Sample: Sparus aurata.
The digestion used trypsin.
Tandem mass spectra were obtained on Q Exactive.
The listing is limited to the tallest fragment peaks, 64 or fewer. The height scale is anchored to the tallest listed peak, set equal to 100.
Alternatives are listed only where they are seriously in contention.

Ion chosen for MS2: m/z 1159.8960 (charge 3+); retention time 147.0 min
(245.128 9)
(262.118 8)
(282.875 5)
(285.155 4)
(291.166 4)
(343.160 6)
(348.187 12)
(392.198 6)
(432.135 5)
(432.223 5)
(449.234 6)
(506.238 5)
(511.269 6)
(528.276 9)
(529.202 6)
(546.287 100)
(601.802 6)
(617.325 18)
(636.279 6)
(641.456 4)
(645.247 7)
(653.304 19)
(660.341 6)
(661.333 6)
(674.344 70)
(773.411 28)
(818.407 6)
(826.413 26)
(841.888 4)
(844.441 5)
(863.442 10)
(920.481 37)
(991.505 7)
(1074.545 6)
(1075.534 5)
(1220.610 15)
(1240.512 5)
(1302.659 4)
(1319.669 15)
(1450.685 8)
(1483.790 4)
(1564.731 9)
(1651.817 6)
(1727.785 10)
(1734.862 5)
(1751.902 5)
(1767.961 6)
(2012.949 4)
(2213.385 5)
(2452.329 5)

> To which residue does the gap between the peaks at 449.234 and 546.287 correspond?
The residue matching the gap of 97.053 is proline (P), residue mass 97.053.

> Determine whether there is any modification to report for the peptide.
The answer is no.

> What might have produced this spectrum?
FPFFNPIQTQVFNAVYNSDDNVFVGAPTGSGK (secure, 98%)

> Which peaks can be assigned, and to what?
291.166 y3, 348.187 y4, 449.234 y5, 546.287 y6, 617.325 y7, 674.344 y8, 773.411 y9, 920.481 y10, 1450.685 y15, 1564.731 y16, 1727.785 y17, 245.128 b2, 392.198 b3, 653.304 b5, 863.442 b7, 991.505 b8, 1220.610 b10, 1319.669 b11, 1651.817 b14, 528.276 y6-H2O, 636.279 b5-NH3, 1074.545 b9-H2O, 1302.659 b11-NH3, 262.118 FN internal, 285.155 NAV internal, 343.160 PTGS internal, 432.135 NSDD internal, 432.223 VFNA internal, 506.238 PFFN internal